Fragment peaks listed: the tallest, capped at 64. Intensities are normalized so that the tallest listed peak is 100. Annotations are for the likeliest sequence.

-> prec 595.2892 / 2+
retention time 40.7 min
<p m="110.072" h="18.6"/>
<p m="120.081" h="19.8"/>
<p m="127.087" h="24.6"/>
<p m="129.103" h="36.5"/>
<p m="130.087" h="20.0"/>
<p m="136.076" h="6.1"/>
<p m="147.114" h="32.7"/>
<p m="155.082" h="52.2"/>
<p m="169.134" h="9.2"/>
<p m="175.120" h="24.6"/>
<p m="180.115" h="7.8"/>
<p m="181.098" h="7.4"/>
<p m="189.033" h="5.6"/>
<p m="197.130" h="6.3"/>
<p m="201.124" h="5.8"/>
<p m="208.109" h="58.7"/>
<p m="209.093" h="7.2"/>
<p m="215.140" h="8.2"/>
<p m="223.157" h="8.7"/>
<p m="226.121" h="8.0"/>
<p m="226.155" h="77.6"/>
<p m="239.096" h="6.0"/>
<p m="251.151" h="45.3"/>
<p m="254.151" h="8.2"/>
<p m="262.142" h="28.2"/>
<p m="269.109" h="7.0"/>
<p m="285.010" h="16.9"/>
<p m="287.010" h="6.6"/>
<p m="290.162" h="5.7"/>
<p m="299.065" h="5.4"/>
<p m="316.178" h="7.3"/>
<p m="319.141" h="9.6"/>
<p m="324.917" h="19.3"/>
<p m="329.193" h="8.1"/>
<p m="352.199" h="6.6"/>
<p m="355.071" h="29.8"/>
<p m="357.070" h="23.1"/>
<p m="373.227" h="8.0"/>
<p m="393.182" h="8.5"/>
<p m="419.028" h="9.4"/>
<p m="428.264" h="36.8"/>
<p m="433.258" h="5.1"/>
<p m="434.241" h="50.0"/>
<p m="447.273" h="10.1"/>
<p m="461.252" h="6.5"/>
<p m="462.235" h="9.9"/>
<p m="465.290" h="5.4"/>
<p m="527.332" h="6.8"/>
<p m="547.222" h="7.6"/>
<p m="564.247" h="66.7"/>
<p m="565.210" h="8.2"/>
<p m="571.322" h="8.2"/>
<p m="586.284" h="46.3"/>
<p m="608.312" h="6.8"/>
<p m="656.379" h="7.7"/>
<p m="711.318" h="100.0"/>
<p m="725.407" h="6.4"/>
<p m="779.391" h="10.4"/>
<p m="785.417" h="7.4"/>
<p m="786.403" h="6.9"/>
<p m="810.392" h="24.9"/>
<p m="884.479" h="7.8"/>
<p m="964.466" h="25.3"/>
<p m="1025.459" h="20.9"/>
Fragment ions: y1 +K 147.114, y2 +D 262.142, y3 +M 393.182, y5 +GN 564.247, y6 +F 711.318, y7 +V 810.392, y9 +GP 964.466, b2 +QP 226.121, y1-18 129.103, y1-17 130.087, y5-17 547.222, b2-18 208.109, b2-17 209.093, b5-18 461.252, b5-17 462.235, b8-18 779.391, b10-18 1025.459, p-18(2+) 586.284, internal PG-28 127.087, internal PG 155.082, internal PV-28 169.134, internal PV 197.130, internal GPV 254.151, internal FGN 319.141, imm F 120.081
ID: QPGPVFGNMDK [confident, 99%]
Mods: none; Chemical formula: C52H80N14O16S; Calculated monoisotopic mass: 1188.5597 Da; Precursor error: +3.4 ppm; Bonds covered: 7 of 10; Protein's organism: Homo sapiens; Precursor neutral mass: 1188.564 Da; Stretches of unproven order: Q1-P2, G3-P4, G7-N8

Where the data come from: The sample was taken from Homo sapiens. Fragmentation: HCD.